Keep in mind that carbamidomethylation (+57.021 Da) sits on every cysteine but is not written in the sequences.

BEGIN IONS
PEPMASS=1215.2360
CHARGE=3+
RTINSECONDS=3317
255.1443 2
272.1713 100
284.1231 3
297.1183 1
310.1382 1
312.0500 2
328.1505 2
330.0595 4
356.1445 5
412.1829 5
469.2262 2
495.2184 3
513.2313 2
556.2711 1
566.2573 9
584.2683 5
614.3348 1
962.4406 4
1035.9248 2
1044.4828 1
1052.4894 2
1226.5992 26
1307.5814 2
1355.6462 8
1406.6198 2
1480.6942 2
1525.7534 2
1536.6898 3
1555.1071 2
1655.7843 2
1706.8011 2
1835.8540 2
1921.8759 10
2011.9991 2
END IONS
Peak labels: y2 272.1713, y11 1226.5992, y12 1355.6462, y14 1525.7534, b3 328.1505, b5 513.2313, b6 584.2683, b10 1052.4894, y2-NH3 255.1443, y10-H2O 2+ 556.2711, b3-H2O 310.1382, b5-H2O 495.2184, b6-H2O 566.2573, int(PEG) 284.1231, int(PEE) 356.1445, int(PEGQ) 412.1829, int(PEEI) 469.2262
Leading candidate: TPEGQAPEEIITEQHDDVEAVEPEVSAEQVDPR
How sure: 0.90
Close rivals: none close
Mods: none | Share of listed intensity explained: 81% | Precursor neutral mass: 3642.686 Da

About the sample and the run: Runs appear to be phosphoproteomic analyses (HAMMOC phosphopeptide enrichment) of Klebsiella pneumoniae and a magA-related sample. Phosphopeptide enrichment by HAMMOC; proteomics LC-MS/MS processed with MaxQuant. Digestion was done with trypsin.